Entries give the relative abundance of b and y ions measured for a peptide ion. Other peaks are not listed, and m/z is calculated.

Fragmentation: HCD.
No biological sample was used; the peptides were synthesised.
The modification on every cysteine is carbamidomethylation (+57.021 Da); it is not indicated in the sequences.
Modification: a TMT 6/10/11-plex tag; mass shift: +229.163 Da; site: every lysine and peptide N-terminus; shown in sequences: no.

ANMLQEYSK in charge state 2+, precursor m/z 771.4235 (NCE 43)
301.207	50	b1
376.276	41	y1
415.250	100	b2
463.308	30	y2
546.291	66	b3
626.371	23	y3
659.375	34	b4
755.414	11	y4
787.433	22	b5
883.472	6	y5
916.476	11	b6

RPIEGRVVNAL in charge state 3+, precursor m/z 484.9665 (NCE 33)
132.102	100	y1
193.639	55	b1++
203.139	55	y2
242.166	2	b2++
298.708	7	b3++
317.182	7	y3
363.229	41	b4++
386.271	20	b1
391.740	5	b5++
469.790	20	b6++
519.325	7	b7++
534.314	7	y10++
568.859	18	b8++
625.880	45	b9++
661.399	27	b10++
728.441	20	y7
857.484	11	y8
970.568	2	y9
1067.621	14	y10

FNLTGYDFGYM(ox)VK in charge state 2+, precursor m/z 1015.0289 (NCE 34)
376.276	78	y1
377.239	49	b1
475.344	41	y2
491.282	91	b2
604.366	50	b3
622.380	5	y3
705.413	42	b4
762.435	29	b5
785.443	3	y4
842.464	2	y5
989.533	4	y6
1040.525	100	b7
1104.560	3	y7
1187.593	18	b8
1244.615	28	b9
1324.645	2	y9
1407.678	22	b10
1425.692	2	y10
1652.819	3	y12
1653.782	2	b12

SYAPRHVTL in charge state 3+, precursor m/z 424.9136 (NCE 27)
132.102	16	y1
233.150	26	y2
317.202	1	b1
361.719	2	y6++
397.238	2	y7++
402.732	17	b5++
471.261	100	b6++
480.266	12	b2
520.796	71	b7++
551.303	6	b3
571.319	34	b8++
625.378	1	y5
722.431	4	y6
804.457	2	b5

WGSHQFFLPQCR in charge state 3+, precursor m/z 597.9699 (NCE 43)
175.119	59	y1
280.634	8	y4++
335.150	12	y2
349.185	33	b4++
413.214	91	b5++
416.250	22	b1
463.208	11	y3
473.271	46	b2
486.748	11	b6++
560.303	100	b3
673.345	27	y5
697.362	53	b4
820.413	27	y6
825.421	4	b5
967.482	18	y7
1095.540	4	y8

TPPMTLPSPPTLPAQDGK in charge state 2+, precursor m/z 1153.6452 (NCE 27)
331.218	15	b1
376.276	4	y1
433.297	26	y2
548.324	4	y3
626.859	3	y10++
656.364	4	b4
676.383	2	y4
718.901	2	y12++
757.412	9	b5
844.473	22	y6
870.496	33	b6
940.013	2	y16++
957.557	2	y7
988.540	100	y17++
1054.580	13	b8
1155.657	3	y9
1252.710	15	y10
1436.795	16	y12
1462.818	4	b12

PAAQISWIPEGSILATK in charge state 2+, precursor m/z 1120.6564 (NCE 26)
376.276	13	y1
398.260	8	b2
469.297	12	b3
477.323	13	y2
548.361	15	y3
597.356	17	b4
661.445	9	y4
710.440	41	b5
797.472	15	b6
918.582	9	y7
983.551	25	b7
1096.635	100	b8
1144.677	98	y9
1257.762	16	y10
1322.731	5	b10
1443.841	6	y11
1530.873	16	y12
1643.957	5	y13
1692.952	4	b14

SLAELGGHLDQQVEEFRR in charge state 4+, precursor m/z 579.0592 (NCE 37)
175.119	44	y1
239.648	11	y3++
304.169	8	y4++
317.202	11	b1
331.220	3	y2
430.286	25	b2
478.288	6	y3
486.248	37	y11+++
497.780	19	b8++
501.323	50	b3
505.255	12	y12+++
524.262	16	y13+++
546.283	45	y8++
554.322	4	b9++
561.957	10	y14+++
603.797	45	y9++
607.331	6	y4
611.835	13	b10++
630.366	100	b4
660.339	66	y10++
675.864	5	b11++
713.706	4	b17+++
728.868	12	y11++
736.374	8	y5
739.894	7	b12++
743.450	11	b5
757.379	24	y12++
785.890	77	y13++
800.472	16	b6
842.432	18	y14++
857.493	37	b7
906.953	6	y15++
942.472	5	y16++
1091.559	6	y8

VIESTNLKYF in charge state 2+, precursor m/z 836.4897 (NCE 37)
166.086	3	y1
329.239	100	b1
442.323	43	b2
571.365	49	b3
672.419	63	b8++
686.407	43	y3
753.950	25	b9++
759.445	17	b5
799.492	20	y4
873.488	45	b6
913.534	17	y5
986.572	31	b7
1014.582	14	y6
1101.614	26	y7
1230.657	28	y8
1343.741	35	y9

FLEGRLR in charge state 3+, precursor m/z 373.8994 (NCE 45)
175.119	97	y1
222.656	2	y3++
251.166	29	y4++
288.203	46	y2
315.688	3	y5++
372.230	7	y6++
377.239	100	b1
473.290	3	b6++
490.323	16	b2
501.326	4	y4
619.365	3	b3
630.368	4	y5
676.387	2	b4
743.452	2	y6

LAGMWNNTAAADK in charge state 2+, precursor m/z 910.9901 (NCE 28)
343.254	40	b1
376.276	100	y1
414.291	20	b2
602.353	20	b4
902.476	80	b6

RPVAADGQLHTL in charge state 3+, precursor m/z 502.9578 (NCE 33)
132.102	4	y1
193.639	1	b1++
233.150	13	y2
327.218	2	b4++
362.737	1	b5++
370.208	8	y3
386.271	2	b1
420.250	32	b6++
448.761	4	b7++
512.790	98	b8++
569.333	100	b9++
637.862	7	b10++
668.373	3	y6
896.515	1	b7
1024.574	9	b8
1137.658	3	b9

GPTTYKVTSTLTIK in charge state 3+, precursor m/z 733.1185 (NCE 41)
287.192	33	b1
376.276	100	y1
485.292	9	b3
489.360	28	y2
553.834	35	b6++
586.340	22	b4
590.407	37	y3
603.368	21	b7++
653.892	16	b8++
697.408	20	b9++
703.492	15	y4
724.976	5	y9++
747.932	23	b10++
749.403	13	b5
804.474	15	b11++
806.508	3	y10++
854.998	16	b12++
857.032	3	y11++
891.571	14	y6
956.082	5	y13++
992.619	18	y7
1091.687	8	y8
1106.661	5	b6